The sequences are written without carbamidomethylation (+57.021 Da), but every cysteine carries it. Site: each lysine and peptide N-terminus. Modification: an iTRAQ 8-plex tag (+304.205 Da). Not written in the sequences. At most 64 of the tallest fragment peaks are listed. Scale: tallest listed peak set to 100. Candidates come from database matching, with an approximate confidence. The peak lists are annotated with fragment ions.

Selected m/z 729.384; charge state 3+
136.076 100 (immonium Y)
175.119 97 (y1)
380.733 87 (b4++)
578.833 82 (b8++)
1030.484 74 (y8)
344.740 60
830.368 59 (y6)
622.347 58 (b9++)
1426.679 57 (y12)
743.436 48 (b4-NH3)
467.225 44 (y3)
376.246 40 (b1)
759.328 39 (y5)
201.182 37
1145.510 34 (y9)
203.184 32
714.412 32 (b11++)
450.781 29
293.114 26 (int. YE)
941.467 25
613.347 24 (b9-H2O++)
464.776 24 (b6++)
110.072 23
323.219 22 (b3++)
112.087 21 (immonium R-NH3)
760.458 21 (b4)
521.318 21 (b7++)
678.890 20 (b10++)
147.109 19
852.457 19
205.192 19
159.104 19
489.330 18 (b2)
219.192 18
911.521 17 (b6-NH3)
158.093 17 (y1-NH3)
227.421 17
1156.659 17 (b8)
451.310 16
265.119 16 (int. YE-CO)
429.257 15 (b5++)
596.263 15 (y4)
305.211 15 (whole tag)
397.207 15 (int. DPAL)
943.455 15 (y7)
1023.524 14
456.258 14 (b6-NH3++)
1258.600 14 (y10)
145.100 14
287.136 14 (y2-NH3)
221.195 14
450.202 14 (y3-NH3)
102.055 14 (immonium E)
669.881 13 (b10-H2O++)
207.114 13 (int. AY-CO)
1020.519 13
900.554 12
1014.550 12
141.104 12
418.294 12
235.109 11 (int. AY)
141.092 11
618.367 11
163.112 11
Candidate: ALRDPALDSLAYEYER, very high
Mods: only the fixed ones; Chemical formula: C90[13C]7H152N25[15N]O31; Backbone bonds with an ion: 14 of 15; Neutral mass: 2185.130 Da

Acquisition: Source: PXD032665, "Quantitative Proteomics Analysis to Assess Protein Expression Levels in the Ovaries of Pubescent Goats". Sample origin: Capra hircus. Sample details: strain: Anhui white goat; material: ovary; itraq mix: prepubertal and pubertal ovaries. The protease used was trypsin. The mass spectrometer was Q Exactive HF.